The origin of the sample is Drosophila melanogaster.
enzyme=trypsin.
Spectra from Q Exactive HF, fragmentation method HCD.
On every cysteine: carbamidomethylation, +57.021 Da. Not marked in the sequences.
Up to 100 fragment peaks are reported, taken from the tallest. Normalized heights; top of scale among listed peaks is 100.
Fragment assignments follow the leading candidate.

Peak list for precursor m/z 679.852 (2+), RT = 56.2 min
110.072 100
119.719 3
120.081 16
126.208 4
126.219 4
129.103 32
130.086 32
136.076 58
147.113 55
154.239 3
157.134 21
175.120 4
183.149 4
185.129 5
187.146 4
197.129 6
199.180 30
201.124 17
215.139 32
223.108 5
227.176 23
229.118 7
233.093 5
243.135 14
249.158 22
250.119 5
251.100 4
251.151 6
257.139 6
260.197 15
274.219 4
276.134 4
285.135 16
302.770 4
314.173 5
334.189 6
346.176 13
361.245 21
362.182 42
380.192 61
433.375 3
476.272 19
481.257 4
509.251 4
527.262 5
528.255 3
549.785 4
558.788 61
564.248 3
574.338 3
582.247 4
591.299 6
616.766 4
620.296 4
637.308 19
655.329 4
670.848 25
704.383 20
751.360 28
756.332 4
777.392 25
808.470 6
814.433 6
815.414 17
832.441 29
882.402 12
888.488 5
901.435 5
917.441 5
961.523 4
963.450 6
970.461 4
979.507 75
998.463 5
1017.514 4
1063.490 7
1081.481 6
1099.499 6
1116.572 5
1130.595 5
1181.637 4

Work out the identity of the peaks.
147.113 is y1 +K, 260.197 is y2 +L, 361.245 is y3 +T, 476.272 is y4 +D, 591.299 is y5 +D, 704.383 is y6 +L, 832.441 is y7 +Q, 979.507 is y8 +F, 1116.572 is y9 +H, 558.788 is y9 2+, 243.135 is b2 +EL, 380.192 is b3 +H, 527.262 is b4 +F, 998.463 is b8, 1099.499 is b9 +T, 129.103 is y1-H2O, 130.086 is y1-NH3, 814.433 is y7-H2O, 815.414 is y7-NH3, 481.257 is y8-H2O 2+, 549.785 is y9-H2O 2+, 362.182 is b3-H2O, 509.251 is b4-H2O, 637.308 is b5-H2O, 215.139 is a2, 970.461 is a8, 670.848 is p-H2O 2+, 201.124 is LD-CO internal, 229.118 is LD internal, 251.151 is LH internal, 257.139 is HF-CO internal, 276.134 is FQ internal, 285.135 is HF internal, 110.072 is immonium H, 120.081 is immonium F

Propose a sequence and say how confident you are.
ELHFQLDDTLK (firm, 99%)

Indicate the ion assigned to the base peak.
The peak at m/z 110.072 is the ion immonium H, which here means the immonium ion of histidine.

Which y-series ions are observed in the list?
y1, y2, y3, y4, y5, y6, y7, y8 and y9.

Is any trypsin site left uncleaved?
The peptide contains none.